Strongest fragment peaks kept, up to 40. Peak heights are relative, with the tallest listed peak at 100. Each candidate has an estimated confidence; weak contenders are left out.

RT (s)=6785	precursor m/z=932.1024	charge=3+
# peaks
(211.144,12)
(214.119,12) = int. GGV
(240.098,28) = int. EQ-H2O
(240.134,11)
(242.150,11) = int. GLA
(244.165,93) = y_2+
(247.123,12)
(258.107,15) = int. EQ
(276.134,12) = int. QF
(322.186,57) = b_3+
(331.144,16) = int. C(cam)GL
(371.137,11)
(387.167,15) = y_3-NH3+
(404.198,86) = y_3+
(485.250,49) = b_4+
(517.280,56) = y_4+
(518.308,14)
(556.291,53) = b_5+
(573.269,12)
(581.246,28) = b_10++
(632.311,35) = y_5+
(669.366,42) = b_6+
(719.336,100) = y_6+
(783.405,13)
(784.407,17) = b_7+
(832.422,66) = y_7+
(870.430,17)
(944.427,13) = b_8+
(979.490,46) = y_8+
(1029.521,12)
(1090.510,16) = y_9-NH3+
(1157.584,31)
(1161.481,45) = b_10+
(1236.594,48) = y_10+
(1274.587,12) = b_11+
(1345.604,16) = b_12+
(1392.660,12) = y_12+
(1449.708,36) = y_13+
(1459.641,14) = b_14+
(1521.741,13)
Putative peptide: AIHYALN(deam)C(cam)C(cam)GLAGGVEQFISDIC(cam)PK
Probability: 0.99
Theoretical neutral mass: 2793.2924 Da
Precursor error: -2.5 ppm
Matched intensity: 87%
Bond coverage: 19 of 24
Neutral mass: 2793.285 Da
Order not shown by the fragments: A1-H3, C9-G10, E16-Q17, P24-K25

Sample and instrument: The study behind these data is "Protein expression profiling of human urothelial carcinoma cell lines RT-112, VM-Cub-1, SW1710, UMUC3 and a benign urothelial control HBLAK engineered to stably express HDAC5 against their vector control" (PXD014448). Species: Homo sapiens. Recorded for this sample: strain: RT-112; material: cultured cells; genotype: empty vector control; health: urothelial carcinoma; medium: DMEM GlutaMAX with 10% fetal calf serum. The proteins had been digested by trypsin. Tandem mass spectra were obtained on Q Exactive by means of HCD fragmentation.